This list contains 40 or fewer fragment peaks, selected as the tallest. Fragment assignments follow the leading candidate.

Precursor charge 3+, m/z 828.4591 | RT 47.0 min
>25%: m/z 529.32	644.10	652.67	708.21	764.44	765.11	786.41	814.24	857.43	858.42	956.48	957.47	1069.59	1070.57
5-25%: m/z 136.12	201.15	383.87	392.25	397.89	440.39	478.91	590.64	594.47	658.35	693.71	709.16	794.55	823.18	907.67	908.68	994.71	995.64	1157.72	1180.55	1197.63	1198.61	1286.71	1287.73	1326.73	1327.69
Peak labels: 392.25 is y4, 529.32 is y5, 658.35 is y6, 786.41 is y7, 857.43 is y8, 956.48 is y9, 478.91 is y9^2+, 1069.59 is y10, 1197.63 is y11, 1326.73 is y12, 594.47 is b5, 794.55 is b7, 397.89 is b7^2+, 907.67 is b8, 994.71 is b9, 1157.72 is b10, 1286.71 is b11, 644.10 is b11^2+, 708.21 is b12^2+, 764.44 is b13^2+, 814.24 is b14^2+, 652.67 is b17^3+, 136.12 is immonium Y, 858.42 is y8 isotope, 908.68 is b8 isotope, 957.47 is y9 isotope, 995.64 is b9 isotope, 1070.57 is y10 isotope, 1198.61 is y11 isotope, 1287.73 is b11 isotope, 1327.69 is y12 isotope
Likeliest peptide: RKPVLSLLSYEQLVAQEHGTSK, probability 99%
PTMs: none
Elemental formula: C110H183N31O34
Calculated mass: 2482.3544 Da
Matched intensity: 84%
Backbone bonds with an ion: 13 of 21
Stretches of unproven order: R1-L5, S6-L7, G19-K22

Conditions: Taxon: Mus musculus. Experimental condition: strain: TX1072 female embryonic stem cell line or derived clone; material: embryonic stem cell nuclear extract; extract: anti-FLAG immunoprecipitation, on-bead digest. Protease: trypsin. Data were collected with HCD fragmentation on Orbitrap Fusion. The fragment scans are low resolution (about ±0.5 m/z).